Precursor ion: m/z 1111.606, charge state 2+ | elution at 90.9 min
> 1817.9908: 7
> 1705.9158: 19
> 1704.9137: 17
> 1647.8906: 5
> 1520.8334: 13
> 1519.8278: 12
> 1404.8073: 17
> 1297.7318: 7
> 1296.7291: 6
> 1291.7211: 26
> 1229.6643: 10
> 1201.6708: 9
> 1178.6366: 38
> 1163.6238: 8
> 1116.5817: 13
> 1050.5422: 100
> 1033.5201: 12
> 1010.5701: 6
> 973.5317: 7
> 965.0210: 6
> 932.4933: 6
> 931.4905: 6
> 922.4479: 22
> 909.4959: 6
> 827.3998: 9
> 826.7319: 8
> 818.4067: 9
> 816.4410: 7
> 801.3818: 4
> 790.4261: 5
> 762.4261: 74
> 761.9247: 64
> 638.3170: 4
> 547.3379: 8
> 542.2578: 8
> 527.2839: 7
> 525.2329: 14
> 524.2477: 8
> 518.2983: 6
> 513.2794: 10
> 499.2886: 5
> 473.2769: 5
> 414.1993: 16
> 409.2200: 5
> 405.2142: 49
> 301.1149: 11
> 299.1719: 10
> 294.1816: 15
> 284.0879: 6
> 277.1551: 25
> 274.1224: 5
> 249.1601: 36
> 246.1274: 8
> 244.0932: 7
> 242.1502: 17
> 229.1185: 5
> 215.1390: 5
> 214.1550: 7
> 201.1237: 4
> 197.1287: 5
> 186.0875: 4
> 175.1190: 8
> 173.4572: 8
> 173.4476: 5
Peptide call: YIQLGQDIIKPYNEMIRK
Probability: 0.99
Modifications: none
Monoisotopic mass: 2221.1929 Da
Explained intensity: 58%
Protein match: Autotransporter beta-domain protein (HMPREF0397_1283, D5RDJ8)
Protein positions: 1940-1957
Species: Fusobacterium nucleatum
Precursor neutral mass: 2221.197 Da
Marked peaks:
- 186.0875: int(GQ)
- 201.1237: int(DI-CO)
- 214.1550: int(IQ-CO)
- 229.1185: int(DI)
- 242.1502: int(IQ)
- 244.0932: int(QD)
- 249.1601: a2
- 277.1551: b2
- 299.1719: int(QLG)
- 301.1149: int(GQD)
- 405.2142: b3
- 414.1993: int(LGQD)
- 518.2983: b4
- 547.3379: y4
- 790.4261: y6
- 801.3818: b7-NH3
- 818.4067: b7
- 909.4959: y15(2+)
- 931.4905: b8
- 932.4933: b8 13C
- 965.0210: y16-NH3(2+)
- 973.5317: y16(2+)
- 1033.5201: y8-NH3
- 1050.5422: y8
- 1178.6366: y9
- 1291.7211: y10
- 1404.8073: y11
- 1519.8278: y12
- 1520.8334: y12 13C
- 1647.8906: y13
- 1704.9137: y14
- 1705.9158: y14 13C
- 1817.9908: y15

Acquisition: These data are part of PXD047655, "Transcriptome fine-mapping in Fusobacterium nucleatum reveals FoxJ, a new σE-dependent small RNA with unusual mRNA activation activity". Species: Fusobacterium nucleatum subsp. nucleatum ATCC 23726. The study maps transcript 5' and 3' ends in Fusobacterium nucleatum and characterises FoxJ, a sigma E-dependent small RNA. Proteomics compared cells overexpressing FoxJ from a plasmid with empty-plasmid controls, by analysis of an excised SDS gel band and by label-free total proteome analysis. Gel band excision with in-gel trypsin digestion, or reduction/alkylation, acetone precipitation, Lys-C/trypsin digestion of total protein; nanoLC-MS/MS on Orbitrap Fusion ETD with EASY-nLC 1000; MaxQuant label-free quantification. The sample: strain: ATCC 23726; material: cells; genome: NZ_CP028109.1. The digesting enzyme was trypsin. Instrument and fragmentation method: Orbitrap Fusion, HCD.